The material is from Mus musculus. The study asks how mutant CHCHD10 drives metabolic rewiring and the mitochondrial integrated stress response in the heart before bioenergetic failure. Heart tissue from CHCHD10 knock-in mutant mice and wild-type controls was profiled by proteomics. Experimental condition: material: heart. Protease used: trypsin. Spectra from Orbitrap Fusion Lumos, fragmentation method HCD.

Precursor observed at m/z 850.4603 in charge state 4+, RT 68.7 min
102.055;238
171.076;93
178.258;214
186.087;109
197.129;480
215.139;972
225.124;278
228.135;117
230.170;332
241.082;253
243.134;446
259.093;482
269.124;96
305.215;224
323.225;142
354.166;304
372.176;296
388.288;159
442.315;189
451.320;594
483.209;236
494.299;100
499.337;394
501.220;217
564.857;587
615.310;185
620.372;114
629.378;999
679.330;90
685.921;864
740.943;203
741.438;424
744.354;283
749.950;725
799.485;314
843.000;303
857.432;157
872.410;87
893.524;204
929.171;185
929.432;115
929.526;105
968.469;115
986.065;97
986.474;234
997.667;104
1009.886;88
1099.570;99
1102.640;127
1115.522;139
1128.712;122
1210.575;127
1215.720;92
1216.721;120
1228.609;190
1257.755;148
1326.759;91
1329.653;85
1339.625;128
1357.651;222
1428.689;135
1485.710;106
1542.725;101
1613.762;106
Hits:
- ELEEISERLEEAGGATSVQIEMNK(+304.21)K(+304.21) | 0.99
Chemical formula: C132[13C]14H246N34[15N]4O51S
Calculated mass: 3397.7896 Da
Matched intensity: 79%
Bonds covered: 21 of 24
Peak assignments: 629.38 = y5^2, 215.14 = a2, 685.92 = y6^2, 749.95 = y7^2, 451.32 = y1, 564.86 = y4^2, 259.09 = internal EE, 243.13 = b2, 741.44 = y7-NH3^2, 499.34 = y3^2, 799.49 = y8^2, 354.17 = b3-H2O, 843.00 = y9^2, 372.18 = b3, 225.12 = b2-H2O, 241.08 = internal EE-H2O, 102.06 = a1, 483.21 = b4-H2O, 986.47 = b8, 305.22 = cleaved tag, 1357.65 = b11, 501.22 = b4, 893.52 = y10^2, 740.94 = y7-H2O^2, 1228.61 = b10, 442.32 = y2^2, 929.17 = y20^3, 1257.76 = y5, 1428.69 = b12, 1128.71 = y4, 228.14 = internal VQ, 968.47 = b8-H2O, 620.37 = y5-H2O^2, 186.09 = internal AGG, 1485.71 = b13, 1613.76 = b15, 997.67 = y3, 1542.73 = b14, 1099.57 = b9, 986.07 = y13^2, 679.33 = b11^2, 1009.89 = y22^3, 1329.65 = a11